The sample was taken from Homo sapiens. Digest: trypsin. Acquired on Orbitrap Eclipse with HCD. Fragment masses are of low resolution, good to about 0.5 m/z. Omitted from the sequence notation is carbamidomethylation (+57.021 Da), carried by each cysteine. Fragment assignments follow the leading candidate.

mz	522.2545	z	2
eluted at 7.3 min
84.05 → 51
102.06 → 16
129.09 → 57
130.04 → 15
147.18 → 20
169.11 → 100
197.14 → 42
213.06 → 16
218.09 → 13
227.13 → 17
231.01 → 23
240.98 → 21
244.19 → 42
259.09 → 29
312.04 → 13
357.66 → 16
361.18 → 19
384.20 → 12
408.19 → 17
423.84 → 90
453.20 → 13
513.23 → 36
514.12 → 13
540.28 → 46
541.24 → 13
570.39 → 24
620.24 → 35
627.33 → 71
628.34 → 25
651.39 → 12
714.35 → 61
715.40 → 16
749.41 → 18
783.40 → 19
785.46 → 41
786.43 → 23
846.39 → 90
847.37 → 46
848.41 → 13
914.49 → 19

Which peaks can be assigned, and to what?
- 147.18: y1 +K
- 714.35: y6
- 357.66: y6^2+
- 785.46: y7 +A
- 914.49: y8 +E
- 259.09: b2 +EE
- 129.09: y1-H2O
- 651.39: b6-H2O
- 102.06: a1
- 231.01: a2
- 513.23: precursor-H2O^2+
- 715.40: y6 iso1
- 786.43: y7 iso1

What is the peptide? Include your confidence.
EEAHTTDLK
Conf.: fairly confident

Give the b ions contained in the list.
b2.